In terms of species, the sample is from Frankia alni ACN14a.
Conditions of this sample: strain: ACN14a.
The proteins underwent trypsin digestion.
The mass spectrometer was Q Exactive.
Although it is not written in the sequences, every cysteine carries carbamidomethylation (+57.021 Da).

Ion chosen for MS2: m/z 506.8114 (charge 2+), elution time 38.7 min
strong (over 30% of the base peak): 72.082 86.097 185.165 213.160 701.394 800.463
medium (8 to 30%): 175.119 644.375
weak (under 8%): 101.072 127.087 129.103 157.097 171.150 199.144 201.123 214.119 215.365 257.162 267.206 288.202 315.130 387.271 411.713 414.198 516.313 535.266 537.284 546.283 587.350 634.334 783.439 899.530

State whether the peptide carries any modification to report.
Modifications to report: none.

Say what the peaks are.
72.082 [Imm-V], 86.097 [Imm-L/I], 129.103 [int. VG-CO], 157.097 [int. VG], 171.150 [int. VV-CO], 175.119 [y1], 185.165 [a2], 199.144 [int. VV], 213.160 [b2], 214.119 [int. VGG], 288.202 [y2], 315.130 [int. GGAE], 387.271 [y3], 516.313 [y4], 587.350 [y5], 644.375 [y6], 701.394 [y7], 783.439 [y8-NH3], 800.463 [y8], 899.530 [y9]

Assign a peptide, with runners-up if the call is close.
1. IVVGGAEVLR, 99%